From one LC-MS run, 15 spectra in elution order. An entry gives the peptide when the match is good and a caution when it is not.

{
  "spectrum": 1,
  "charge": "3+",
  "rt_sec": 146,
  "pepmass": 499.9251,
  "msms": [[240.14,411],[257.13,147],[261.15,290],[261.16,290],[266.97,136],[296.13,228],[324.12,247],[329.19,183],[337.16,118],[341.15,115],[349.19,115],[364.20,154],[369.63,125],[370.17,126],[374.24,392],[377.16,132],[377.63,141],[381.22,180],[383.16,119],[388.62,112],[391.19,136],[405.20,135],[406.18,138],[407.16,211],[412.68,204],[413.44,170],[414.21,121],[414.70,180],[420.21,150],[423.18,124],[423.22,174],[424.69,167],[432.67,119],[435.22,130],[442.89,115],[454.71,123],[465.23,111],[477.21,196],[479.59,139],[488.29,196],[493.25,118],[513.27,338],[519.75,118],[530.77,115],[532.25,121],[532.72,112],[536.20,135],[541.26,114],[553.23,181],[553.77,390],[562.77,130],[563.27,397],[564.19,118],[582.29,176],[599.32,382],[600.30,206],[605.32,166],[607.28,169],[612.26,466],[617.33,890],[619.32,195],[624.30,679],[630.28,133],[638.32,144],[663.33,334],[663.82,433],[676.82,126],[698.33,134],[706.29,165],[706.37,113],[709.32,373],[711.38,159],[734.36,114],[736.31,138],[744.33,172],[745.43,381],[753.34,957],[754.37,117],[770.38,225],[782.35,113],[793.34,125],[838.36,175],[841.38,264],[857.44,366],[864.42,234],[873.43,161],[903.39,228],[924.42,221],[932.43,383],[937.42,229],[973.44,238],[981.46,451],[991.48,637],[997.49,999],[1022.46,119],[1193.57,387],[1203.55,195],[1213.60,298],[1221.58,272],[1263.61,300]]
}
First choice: SIT[Dehydrated]PDQEKENLNK, speculative, 30% or SITPD[Dehydrated]QEKENLNK, speculative, 25% or S[Dehydrated]ITPDQEKENLNK, speculative, 20% or SITPDQE[Dehydrated]KENLNK, speculative, 10%
The site of the modification is ambiguous.
Observed mass: 1496.753 Da
Labelled peaks (top candidate): 261.15: y2; 296.13: internal T[Dehydrated]PD; 364.20: y6-H2O 2+; 374.24: y3; 381.22: b4; 488.29: y4; 493.25: y8-NH3 2+; 553.77: b10-H2O 2+; 562.77: b10 2+; 599.32: y5-H2O; 600.30: y5-NH3; 607.28: b6-NH3; 617.33: y5; 619.32: b11 2+; 624.30: b6; 736.31: b7-NH3; 745.43: y6; 753.34: b7; 857.44: y7-NH3; 864.42: b8-NH3

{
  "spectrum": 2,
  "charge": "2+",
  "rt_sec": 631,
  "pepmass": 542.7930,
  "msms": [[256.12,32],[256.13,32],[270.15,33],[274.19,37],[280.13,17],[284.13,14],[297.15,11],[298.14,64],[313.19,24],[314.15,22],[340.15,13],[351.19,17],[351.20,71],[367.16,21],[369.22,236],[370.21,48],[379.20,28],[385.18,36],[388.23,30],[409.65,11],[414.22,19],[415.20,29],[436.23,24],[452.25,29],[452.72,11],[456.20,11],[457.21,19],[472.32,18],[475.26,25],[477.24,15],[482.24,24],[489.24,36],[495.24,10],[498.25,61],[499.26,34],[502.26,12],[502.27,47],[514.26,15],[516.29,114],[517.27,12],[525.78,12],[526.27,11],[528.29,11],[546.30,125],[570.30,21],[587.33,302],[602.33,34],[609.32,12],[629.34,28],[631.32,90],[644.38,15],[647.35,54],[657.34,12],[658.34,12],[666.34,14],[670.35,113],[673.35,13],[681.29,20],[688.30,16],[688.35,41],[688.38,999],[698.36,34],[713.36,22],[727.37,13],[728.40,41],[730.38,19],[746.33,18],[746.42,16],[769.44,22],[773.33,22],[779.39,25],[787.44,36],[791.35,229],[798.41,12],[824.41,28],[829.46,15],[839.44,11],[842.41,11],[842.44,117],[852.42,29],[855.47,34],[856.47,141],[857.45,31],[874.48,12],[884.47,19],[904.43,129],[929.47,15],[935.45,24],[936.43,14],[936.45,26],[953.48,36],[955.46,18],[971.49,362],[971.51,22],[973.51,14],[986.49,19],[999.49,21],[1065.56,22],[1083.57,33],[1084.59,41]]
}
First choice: IDS[Dehydrated]VTAQNVR, fair, 65% or ID[Dehydrated]SVTAQNVR, speculative, 20%
The site of the modification is ambiguous.
Observed mass: 1083.571 Da
Labelled peaks (top candidate): 270.15: a3; 274.19: y2; 280.13: b3-H2O; 298.14: b3; 379.20: b4-H2O; 388.23: y3; 415.20: internal TAQN; 477.24: y9-H2O 2+; 498.25: b5; 499.26: y4-NH3; 516.29: y4; 570.30: y5-NH3; 587.33: y5; 670.35: y6-H2O; 688.38: y6; 769.44: y7-H2O; 787.44: y7; 839.44: y8-NH3; 856.47: y8; 953.48: y9-H2O; 971.49: y9

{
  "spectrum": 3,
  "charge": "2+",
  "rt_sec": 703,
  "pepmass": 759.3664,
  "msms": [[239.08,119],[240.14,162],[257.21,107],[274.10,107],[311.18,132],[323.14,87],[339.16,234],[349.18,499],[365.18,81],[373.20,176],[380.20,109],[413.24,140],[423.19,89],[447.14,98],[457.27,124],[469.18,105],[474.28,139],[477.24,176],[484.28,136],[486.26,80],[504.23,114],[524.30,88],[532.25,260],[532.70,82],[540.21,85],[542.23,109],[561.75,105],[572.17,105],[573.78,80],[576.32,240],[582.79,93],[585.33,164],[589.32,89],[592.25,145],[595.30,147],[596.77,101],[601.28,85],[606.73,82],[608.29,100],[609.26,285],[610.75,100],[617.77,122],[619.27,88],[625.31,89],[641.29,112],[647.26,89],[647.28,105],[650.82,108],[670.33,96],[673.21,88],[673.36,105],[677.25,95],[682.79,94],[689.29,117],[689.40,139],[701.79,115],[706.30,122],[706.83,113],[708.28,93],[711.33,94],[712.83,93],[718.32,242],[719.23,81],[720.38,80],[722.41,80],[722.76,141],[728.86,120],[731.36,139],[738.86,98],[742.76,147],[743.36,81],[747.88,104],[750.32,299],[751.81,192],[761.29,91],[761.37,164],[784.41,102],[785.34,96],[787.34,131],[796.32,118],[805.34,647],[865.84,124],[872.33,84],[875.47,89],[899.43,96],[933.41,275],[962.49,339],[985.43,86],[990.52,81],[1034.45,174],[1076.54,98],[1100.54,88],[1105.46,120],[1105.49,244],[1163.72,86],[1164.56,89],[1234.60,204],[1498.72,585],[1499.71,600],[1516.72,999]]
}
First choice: [Carbamidomethyl]-LLEATQSADENNR, fair, 70%
Observed mass: 1516.718 Da
Labelled peaks: 413.24: b3; 484.28: b4; 532.25: y4; 585.33: b5; 609.26: y11-NH3 2+; 617.77: y11 2+; 647.28: y5; 718.32: y6; 787.34: y7-H2O; 805.34: y7; 933.41: y8; 1034.45: y9; 1105.49: y10

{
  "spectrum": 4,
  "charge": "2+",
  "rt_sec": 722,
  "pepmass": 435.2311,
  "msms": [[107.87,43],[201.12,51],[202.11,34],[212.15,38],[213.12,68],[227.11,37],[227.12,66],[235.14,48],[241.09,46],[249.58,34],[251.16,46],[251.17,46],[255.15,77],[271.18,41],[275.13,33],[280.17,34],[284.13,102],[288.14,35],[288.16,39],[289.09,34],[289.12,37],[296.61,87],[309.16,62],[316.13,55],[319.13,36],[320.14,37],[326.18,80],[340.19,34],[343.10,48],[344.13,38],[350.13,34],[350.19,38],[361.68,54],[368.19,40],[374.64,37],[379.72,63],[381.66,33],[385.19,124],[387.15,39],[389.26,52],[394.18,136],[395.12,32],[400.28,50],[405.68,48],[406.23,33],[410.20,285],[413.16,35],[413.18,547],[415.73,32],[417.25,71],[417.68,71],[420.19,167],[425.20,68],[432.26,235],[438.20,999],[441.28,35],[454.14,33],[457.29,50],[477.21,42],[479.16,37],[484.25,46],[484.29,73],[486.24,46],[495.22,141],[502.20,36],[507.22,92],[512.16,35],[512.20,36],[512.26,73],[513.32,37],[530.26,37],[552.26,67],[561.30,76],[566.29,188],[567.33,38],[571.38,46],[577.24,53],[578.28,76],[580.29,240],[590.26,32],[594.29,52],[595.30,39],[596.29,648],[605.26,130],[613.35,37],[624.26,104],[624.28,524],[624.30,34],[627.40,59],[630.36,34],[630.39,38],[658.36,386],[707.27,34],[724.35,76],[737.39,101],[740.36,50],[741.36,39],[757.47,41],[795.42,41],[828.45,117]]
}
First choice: QT[Dehydrated]PEWVK, fair, 70%
Observed mass: 868.448 Da
Labelled peaks: 309.16: b3; 410.20: a4; 413.18: internal PEW; 420.19: b4-H2O; 432.26: y3; 438.20: b4; 561.30: y4; 596.29: a5; 624.28: b5; 658.36: y5

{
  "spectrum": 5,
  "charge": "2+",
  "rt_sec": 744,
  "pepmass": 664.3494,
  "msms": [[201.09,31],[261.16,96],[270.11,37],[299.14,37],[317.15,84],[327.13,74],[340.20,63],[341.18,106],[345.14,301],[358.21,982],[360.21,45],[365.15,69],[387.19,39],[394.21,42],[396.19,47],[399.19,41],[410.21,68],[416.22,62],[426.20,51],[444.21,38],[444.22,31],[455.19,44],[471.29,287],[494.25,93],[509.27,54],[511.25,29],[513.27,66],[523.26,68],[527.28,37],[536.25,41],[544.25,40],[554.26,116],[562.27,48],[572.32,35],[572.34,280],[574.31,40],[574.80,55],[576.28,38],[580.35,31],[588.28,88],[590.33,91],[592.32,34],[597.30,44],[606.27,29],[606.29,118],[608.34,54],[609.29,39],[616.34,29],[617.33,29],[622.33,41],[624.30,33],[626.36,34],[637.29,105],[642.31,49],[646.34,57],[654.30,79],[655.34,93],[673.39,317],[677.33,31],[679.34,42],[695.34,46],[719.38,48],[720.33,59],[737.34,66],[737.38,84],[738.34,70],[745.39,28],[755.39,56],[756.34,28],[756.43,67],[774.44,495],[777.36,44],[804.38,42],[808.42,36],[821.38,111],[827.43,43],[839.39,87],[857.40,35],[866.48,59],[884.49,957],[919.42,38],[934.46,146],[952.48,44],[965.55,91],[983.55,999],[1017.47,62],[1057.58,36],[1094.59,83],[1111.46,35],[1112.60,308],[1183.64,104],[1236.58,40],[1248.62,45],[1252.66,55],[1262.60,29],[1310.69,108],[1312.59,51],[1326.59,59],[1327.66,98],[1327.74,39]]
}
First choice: unknown
Observed mass: 1326.684 Da

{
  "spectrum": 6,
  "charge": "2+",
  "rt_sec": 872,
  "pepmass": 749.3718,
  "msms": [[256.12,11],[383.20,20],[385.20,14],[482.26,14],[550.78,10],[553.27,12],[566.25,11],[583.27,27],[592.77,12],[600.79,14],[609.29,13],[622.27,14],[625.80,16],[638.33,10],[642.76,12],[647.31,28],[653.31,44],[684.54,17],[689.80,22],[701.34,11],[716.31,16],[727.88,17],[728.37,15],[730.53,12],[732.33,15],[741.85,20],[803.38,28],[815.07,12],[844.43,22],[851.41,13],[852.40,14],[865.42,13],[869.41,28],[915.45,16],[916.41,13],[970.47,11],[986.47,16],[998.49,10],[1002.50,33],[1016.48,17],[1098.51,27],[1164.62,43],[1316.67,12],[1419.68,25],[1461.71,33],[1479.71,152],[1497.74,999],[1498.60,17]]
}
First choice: not identified
Observed mass: 1496.729 Da

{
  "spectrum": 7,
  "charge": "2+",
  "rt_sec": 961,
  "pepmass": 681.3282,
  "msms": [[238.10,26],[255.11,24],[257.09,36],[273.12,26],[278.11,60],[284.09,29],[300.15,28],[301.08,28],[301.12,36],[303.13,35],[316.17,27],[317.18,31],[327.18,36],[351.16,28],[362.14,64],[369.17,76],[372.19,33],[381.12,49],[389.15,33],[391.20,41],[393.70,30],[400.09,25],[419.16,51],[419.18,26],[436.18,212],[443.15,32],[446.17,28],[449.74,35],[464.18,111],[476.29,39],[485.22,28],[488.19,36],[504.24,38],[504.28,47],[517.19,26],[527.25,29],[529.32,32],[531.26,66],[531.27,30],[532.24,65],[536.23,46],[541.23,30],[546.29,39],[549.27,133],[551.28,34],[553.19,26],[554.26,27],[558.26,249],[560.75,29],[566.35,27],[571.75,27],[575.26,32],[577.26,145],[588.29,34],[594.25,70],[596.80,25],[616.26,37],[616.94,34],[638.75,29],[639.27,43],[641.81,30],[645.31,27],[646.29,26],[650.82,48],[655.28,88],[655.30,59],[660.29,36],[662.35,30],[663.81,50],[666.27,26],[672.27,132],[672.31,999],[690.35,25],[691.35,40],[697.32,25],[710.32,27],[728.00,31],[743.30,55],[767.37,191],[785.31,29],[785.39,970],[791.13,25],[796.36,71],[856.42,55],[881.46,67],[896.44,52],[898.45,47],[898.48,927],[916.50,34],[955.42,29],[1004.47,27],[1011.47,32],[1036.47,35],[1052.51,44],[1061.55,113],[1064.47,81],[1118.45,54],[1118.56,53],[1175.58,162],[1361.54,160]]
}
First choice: GEGGYLINSQGE[Dehydrated]R, tentative, 45% or GEGGYLINS[Dehydrated]QGER, tentative, 45%
The site of the modification is ambiguous.
Observed mass: 1360.642 Da
Labelled peaks (top candidate): 273.12: a4; 301.12: b4; 391.20: internal GGYL; 436.18: a5; 446.17: b5-H2O; 449.74: y8 2+; 464.18: b5; 504.28: internal YLIN; 531.27: y9 2+; 541.23: y5-NH3; 549.27: a6; 551.28: y10-NH3 2+; 558.26: y5; 577.26: b6; 588.29: y11 2+; 655.28: y6-NH3; 662.35: a7; 672.31: y6; 690.35: b7; 767.37: y7-H2O; 785.39: y7; 881.46: y8-NH3; 898.48: y8; 1061.55: y9; 1118.56: y10; 1175.58: y11

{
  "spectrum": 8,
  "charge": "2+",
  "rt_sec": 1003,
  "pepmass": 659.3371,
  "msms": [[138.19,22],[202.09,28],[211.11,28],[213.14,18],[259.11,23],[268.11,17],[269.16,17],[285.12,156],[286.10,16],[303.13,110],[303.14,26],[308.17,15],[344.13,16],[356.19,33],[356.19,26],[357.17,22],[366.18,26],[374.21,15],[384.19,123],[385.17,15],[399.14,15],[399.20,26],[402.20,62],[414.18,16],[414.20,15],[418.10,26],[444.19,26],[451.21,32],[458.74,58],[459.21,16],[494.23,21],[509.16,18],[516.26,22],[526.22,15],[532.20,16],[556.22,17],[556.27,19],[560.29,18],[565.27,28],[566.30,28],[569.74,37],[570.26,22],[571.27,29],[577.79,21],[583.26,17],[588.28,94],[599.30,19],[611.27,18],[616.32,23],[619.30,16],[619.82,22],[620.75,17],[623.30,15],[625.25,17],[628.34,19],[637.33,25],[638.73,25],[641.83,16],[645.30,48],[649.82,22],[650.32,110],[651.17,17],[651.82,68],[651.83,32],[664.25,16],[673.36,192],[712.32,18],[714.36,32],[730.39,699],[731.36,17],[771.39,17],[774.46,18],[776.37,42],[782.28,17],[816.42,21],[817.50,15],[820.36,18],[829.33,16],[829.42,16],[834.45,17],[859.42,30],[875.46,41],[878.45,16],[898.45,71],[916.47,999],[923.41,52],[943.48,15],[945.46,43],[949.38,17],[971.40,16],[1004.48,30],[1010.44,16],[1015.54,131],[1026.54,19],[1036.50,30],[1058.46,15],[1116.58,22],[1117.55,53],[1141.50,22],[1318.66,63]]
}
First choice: SNTVWGPSSNIR, good, 85%
PTMs: none
Calculated monoisotopic mass: 1316.6473 Da
Cleavages seen: 5 of 11
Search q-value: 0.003
Observed mass: 1316.660 Da
Labelled peaks: 285.12: b3-H2O; 286.10: b3-NH3; 303.13: b3; 384.19: b4-H2O; 385.17: b4-NH3; 402.20: b4; 458.74: y8 2+; 560.29: a5; 588.28: b5; 645.30: b6; 650.32: parent-H2O 2+; 673.36: y6; 730.39: y7; 898.45: y8-H2O; 916.47: y8; 1015.54: y9; 1116.58: y10

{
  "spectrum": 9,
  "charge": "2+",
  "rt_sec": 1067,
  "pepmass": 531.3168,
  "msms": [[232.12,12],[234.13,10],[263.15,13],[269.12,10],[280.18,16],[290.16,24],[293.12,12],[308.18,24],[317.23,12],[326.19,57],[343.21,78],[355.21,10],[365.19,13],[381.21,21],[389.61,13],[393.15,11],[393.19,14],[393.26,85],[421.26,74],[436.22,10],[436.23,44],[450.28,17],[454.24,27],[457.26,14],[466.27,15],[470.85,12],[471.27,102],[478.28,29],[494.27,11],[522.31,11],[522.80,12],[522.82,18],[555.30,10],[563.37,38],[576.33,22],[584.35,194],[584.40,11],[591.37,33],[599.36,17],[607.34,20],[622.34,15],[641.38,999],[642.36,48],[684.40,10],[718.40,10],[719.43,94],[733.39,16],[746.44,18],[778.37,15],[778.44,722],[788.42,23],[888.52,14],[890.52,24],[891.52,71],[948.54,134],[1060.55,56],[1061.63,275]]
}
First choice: LGIHGLQPAR, firm, 99%
PTMs: none
Calculated monoisotopic mass: 1060.6142 Da
Cleavages seen: 7 of 9
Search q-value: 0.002
Observed mass: 1060.619 Da
Labelled peaks: 308.18: internal GIH; 326.19: y3-NH3; 343.21: y3; 365.19: internal GIHG; 381.21: y7-NH3 2+; 393.26: a4; 421.26: b4; 436.23: internal HGLQ; 450.28: a5; 454.24: y4-NH3; 471.27: y4; 478.28: b5; 522.31: parent-H2O 2+; 522.80: parent-NH3 2+; 563.37: a6; 584.35: y5; 591.37: b6; 641.38: y6; 719.43: b7; 778.44: y7; 891.52: y8; 948.54: y9; 1061.63: parent

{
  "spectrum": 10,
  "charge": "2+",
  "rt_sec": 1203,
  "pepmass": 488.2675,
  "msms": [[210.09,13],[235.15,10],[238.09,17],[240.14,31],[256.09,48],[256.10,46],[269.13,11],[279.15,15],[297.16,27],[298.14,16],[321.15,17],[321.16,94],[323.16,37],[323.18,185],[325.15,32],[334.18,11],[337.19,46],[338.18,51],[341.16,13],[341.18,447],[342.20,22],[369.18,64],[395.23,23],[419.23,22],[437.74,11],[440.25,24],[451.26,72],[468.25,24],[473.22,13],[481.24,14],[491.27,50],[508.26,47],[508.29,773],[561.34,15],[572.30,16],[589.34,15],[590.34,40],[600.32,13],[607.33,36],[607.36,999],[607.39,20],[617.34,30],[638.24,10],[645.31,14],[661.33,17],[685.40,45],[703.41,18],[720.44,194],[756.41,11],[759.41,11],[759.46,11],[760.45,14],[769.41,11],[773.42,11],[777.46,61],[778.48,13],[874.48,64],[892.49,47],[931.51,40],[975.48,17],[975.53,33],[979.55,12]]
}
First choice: T[Dehydrated]DGLVGLYR, tentative, 55% or TD[Dehydrated]GLVGLYR, speculative, 35%
The site of the modification is ambiguous.
Observed mass: 974.520 Da
Labelled peaks (top candidate): 238.09: b3-H2O; 256.09: b3; 321.16: y2-NH3; 334.18: internal GLY; 338.18: y2; 341.18: a4; 369.18: b4; 437.74: y8-H2O 2+; 440.25: a5; 451.26: y3; 468.25: b5; 491.27: y4-NH3; 508.29: y4; 590.34: y5-NH3; 607.36: y5; 703.41: y6-NH3; 720.44: y6; 777.46: y7; 874.48: y8-H2O; 892.49: y8; 975.53: parent

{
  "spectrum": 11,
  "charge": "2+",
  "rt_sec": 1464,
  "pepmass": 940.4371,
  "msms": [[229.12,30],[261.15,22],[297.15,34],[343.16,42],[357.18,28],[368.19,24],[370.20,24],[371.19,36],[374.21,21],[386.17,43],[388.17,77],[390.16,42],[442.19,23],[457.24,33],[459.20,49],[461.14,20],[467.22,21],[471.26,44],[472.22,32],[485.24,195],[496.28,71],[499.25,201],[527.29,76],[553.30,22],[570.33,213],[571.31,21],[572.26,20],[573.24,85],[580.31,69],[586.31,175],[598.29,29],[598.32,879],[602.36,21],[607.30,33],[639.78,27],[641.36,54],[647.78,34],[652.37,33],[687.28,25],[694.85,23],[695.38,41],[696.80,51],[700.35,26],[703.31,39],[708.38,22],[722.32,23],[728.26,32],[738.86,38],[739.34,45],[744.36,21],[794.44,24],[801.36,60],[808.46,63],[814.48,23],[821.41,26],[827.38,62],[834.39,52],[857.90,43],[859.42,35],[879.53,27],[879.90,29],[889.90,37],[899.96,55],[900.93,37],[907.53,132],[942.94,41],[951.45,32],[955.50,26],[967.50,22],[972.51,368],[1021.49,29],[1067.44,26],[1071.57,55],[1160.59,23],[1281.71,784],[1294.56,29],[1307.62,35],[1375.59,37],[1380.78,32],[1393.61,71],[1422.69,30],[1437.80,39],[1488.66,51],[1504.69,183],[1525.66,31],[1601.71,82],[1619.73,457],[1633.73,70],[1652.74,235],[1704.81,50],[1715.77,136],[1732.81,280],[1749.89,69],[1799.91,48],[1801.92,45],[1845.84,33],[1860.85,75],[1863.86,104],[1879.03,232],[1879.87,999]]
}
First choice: NIC[Carbamidomethyl]ANN[Deamidated]GIAHNNPLDIE, firm, 98%
PTMs: carbamidomethylation on C3 and deamidation on N6
Calculated monoisotopic mass: 1878.8530 Da
Cleavages seen: 10 of 16
Observed mass: 1878.860 Da
Labelled peaks: 261.15: y2; 357.18: internal N[Deamidated]GIA; 388.17: b3; 459.20: b4; 467.22: y8-H2O 2+; 573.24: b5; 586.31: y5; 647.78: b12 2+; 700.35: y6; 728.26: b7-NH3; 801.36: b15-H2O 2+; 857.90: b16-H2O 2+; 951.45: y8; 1294.56: b12; 1307.62: y12; 1504.69: b14; 1601.71: b15-H2O; 1619.73: b15; 1652.74: y15; 1704.81: a16; 1715.77: b16-NH3; 1732.81: b16; 1879.87: parent

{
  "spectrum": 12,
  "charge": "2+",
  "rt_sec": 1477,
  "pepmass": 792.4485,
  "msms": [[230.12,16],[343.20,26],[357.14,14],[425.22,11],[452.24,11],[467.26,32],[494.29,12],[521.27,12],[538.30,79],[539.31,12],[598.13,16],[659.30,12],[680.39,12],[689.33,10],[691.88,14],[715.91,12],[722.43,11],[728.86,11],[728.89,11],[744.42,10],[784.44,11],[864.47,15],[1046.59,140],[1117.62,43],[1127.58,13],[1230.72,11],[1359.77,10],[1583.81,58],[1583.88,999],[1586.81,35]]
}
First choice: PGAQLAPLDFDALKK, tentative, 60%
Observed mass: 1582.882 Da
Labelled peaks: 467.26: b5; 521.27: b6-NH3; 538.30: b6; 1046.59: y9; 1117.62: y10; 1230.72: y11; 1583.88: parent

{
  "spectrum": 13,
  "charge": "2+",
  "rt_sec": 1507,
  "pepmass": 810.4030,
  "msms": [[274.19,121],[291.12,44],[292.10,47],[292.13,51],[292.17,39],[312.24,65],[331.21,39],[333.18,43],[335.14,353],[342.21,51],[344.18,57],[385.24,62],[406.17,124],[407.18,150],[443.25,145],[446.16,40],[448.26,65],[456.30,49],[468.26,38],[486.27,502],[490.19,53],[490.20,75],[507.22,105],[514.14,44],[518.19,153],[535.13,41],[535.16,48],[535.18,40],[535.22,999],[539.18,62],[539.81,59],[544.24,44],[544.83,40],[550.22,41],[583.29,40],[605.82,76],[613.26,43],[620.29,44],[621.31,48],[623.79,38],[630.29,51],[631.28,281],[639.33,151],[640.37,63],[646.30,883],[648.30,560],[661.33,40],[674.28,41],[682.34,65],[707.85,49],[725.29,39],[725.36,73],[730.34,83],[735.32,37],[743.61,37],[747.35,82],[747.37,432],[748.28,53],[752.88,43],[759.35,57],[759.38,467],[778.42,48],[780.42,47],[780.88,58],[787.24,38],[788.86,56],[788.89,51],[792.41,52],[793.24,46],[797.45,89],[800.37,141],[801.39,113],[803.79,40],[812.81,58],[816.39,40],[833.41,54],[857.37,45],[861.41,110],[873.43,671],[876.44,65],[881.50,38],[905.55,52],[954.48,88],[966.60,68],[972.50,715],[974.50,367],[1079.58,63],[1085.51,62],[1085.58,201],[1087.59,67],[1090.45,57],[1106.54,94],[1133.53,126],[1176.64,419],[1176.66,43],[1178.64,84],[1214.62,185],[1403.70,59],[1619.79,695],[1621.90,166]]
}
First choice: [Carbamidomethyl]-GGYAEIVNLC[Carbamidomethyl]PDVR, fair, 65%
Observed mass: 1618.791 Da
Labelled peaks: 274.19: y2; 292.13: internal GYA; 335.14: b3; 406.17: b4; 468.26: y4-H2O; 486.27: y4; 507.22: a5; 535.22: b5; 630.29: b6-H2O; 646.30: y5; 648.30: b6; 747.37: b7; 759.38: y6; 801.39: parent-H2O 2+; 833.41: a8; 861.41: b8; 873.43: y7; 954.48: y8-H2O; 972.50: y8; 974.50: b9; 1085.58: y9; 1214.62: y10; 1619.79: parent

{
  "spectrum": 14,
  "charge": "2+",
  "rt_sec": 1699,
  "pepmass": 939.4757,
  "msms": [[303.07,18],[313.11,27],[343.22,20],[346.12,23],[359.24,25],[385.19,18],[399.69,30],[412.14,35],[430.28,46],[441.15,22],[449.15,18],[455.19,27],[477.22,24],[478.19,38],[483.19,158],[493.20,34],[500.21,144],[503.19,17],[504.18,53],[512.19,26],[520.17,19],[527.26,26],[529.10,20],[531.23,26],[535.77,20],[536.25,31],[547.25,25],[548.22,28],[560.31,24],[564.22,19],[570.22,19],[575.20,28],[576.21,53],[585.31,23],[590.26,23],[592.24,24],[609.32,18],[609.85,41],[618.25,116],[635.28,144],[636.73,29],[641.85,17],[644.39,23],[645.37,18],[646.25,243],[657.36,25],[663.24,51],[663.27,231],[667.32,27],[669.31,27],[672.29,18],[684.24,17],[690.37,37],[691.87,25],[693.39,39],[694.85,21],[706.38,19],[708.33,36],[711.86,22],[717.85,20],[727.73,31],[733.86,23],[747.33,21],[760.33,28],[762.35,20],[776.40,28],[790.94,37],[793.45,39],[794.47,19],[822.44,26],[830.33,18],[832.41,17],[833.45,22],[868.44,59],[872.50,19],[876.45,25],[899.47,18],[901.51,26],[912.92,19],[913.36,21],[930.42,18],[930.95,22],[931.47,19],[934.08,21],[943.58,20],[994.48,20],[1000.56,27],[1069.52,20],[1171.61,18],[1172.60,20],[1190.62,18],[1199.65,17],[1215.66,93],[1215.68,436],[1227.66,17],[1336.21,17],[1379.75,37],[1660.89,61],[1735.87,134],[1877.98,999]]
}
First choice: AANN[Deamidated]GAYPPDLSYIALAR, tentative, 60% or AAN[Deamidated]NGAYPPDLSYIALAR, speculative, 20%
The site of the modification is ambiguous.
Observed mass: 1876.937 Da
Labelled peaks (top candidate): 359.24: y3; 412.14: b5-NH3; 430.28: y4; 483.19: b6-NH3; 500.21: b6; 635.28: a7; 646.25: b7-NH3; 663.27: b7; 760.33: b8; 793.45: y7; 868.44: y16 2+; 930.95: parent-NH3 2+; 1215.68: y11; 1735.87: y16

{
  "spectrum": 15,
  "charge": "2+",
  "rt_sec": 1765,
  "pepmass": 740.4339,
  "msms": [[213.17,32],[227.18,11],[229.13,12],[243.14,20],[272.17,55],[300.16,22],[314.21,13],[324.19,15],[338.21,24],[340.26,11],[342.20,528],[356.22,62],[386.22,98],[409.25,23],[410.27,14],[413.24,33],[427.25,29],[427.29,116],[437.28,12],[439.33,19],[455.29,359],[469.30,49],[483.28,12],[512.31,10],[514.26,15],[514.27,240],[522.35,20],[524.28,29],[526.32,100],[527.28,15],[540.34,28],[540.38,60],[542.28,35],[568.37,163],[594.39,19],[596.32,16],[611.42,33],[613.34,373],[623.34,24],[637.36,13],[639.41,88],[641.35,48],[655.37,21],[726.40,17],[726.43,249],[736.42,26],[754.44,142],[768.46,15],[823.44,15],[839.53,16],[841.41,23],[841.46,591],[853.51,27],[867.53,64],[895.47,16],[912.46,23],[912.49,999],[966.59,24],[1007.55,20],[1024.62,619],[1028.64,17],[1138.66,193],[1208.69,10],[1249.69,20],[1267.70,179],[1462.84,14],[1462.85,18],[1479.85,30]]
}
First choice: unknown
Observed mass: 1478.853 Da

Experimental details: The digest was prepared with trypsin. Tandem mass spectra were obtained on timsTOF Pro.